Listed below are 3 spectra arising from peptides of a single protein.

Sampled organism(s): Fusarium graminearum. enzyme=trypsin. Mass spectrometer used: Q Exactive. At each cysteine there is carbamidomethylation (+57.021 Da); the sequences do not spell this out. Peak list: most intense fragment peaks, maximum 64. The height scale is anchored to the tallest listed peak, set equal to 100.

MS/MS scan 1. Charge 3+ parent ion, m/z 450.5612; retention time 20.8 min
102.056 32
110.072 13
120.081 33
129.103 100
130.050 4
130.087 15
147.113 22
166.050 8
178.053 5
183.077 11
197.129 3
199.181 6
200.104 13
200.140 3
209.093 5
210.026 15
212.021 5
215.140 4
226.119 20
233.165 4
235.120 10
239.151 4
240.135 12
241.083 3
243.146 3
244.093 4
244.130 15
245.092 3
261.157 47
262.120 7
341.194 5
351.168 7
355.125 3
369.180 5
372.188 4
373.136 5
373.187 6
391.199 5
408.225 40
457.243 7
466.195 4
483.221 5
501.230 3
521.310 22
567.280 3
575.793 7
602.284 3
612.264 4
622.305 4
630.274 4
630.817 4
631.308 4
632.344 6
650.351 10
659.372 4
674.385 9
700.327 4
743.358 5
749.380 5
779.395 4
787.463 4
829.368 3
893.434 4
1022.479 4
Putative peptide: AQKENEEIFNK
Assignment confidence: 0.99
Fragment assignments:
* 102.06 = imm E
* 120.08 = imm F
* 129.10 = y1-H2O
* 130.09 = y1-NH3
* 147.11 = y1
* 183.08 = b2-NH3
* 200.10 = b2
* 243.15 = y2-H2O
* 244.09 = internal EN
* 244.13 = y2-NH3
* 261.16 = y2
* 262.12 = internal FN
* 355.13 = internal ENE-H2O
* 372.19 = internal KEN
* 373.14 = internal ENE
* 391.20 = y3-NH3
* 408.23 = y3
* 457.24 = b4
* 501.23 = internal KENE
* 521.31 = y4
* 567.28 = y9-NH3²⁺
* 575.79 = y9²⁺
* 602.28 = b10²⁺
* 630.82 = y10-H2O²⁺
* 631.31 = y10-NH3²⁺
* 632.34 = y5-H2O
* 650.35 = y5
* 700.33 = b6
* 779.40 = y6
* 829.37 = b7
* 893.43 = y7
* 1022.48 = y8

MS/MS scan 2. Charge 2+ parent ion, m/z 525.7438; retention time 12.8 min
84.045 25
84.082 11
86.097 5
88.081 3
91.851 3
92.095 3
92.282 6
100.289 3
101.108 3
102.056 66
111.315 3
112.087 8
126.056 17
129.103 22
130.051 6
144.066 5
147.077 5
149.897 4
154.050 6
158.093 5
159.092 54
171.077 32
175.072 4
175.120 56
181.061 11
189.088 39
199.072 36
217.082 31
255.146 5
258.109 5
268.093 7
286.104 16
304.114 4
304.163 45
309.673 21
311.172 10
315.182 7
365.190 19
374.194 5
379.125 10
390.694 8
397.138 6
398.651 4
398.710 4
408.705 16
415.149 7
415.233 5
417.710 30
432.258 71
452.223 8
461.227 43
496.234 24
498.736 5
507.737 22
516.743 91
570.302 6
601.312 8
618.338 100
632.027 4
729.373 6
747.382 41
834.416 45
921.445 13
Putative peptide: ESSEWKER
Assignment confidence: 0.99
Fragment assignments:
* 84.05 = imm E-H2O
* 84.08 = imm K-NH3
* 101.11 = imm K
* 102.06 = a1
* 112.09 = imm R-NH3
* 147.08 = internal SS-CO
* 158.09 = y1-NH3
* 159.09 = imm W
* 175.07 = internal SS
* 175.12 = y1
* 189.09 = a2
* 199.07 = b2-H2O
* 217.08 = b2
* 286.10 = b3-H2O
* 304.11 = b3
* 304.16 = y2
* 309.67 = y4²⁺
* 315.18 = internal WK
* 365.19 = y5-H2O²⁺
* 374.19 = y5²⁺
* 408.71 = y6-H2O²⁺
* 415.15 = b4-H2O
* 415.23 = y3-NH3
* 417.71 = y6²⁺
* 432.26 = y3
* 452.22 = y7-H2O²⁺
* 461.23 = y7²⁺
* 516.74 = precursor-H2O²⁺
* 601.31 = y4-NH3
* 618.34 = y4
* 729.37 = y5-H2O
* 747.38 = y5
* 834.42 = y6
* 921.45 = y7

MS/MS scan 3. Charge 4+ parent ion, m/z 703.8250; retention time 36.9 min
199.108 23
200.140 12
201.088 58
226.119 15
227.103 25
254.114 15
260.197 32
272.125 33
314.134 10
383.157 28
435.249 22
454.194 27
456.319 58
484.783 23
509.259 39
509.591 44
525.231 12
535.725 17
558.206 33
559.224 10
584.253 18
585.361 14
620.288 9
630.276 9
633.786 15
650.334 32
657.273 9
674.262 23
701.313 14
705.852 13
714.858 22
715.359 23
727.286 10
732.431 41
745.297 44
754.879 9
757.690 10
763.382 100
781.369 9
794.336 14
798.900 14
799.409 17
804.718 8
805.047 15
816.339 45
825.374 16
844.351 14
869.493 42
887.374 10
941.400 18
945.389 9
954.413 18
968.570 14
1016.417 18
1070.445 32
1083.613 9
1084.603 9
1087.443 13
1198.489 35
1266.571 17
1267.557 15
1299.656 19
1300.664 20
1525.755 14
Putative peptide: EAAEAAKGDEEDAPESEDVHFEPVIK
Assignment confidence: 0.99
Fragment assignments:
* 199.11 = internal PE-CO
* 200.14 = internal AK
* 201.09 = b2
* 227.10 = internal PE
* 254.11 = b3-H2O
* 260.20 = y2
* 272.13 = b3
* 314.13 = internal PES
* 383.16 = b4-H2O
* 435.25 = y7²⁺
* 454.19 = b5-H2O
* 456.32 = y4
* 484.78 = y8²⁺
* 509.26 = y13³⁺
* 509.59 = y13³⁺ isotope
* 525.23 = b6-H2O
* 558.21 = internal PESED
* 585.36 = y5
* 650.33 = y11²⁺
* 657.27 = internal PESEDV
* 705.85 = y12-H2O²⁺
* 714.86 = y12²⁺
* 715.36 = y12²⁺ isotope
* 732.43 = y6
* 763.38 = y13²⁺
* 798.90 = y14²⁺
* 804.72 = y22³⁺
* 805.05 = y22³⁺ isotope
* 825.37 = b9-H2O
* 869.49 = y7
* 954.41 = b10-H2O
* 1198.49 = b12-H2O
* 1299.66 = y11
* 1300.66 = y11 isotope
* 1525.76 = y13

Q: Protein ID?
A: RanBD1 domain-containing protein (FUG_LOCUS133134, A0A4E9DW41, Gibberella zeae).

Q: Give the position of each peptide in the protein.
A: EAAEAAKGDEEDAPESEDVHFEPVIK (73-98), ESSEWKER (128-135), AQKENEEIFNK (223-233).

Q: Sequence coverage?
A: Covered: 45 of 242 residues = 19%.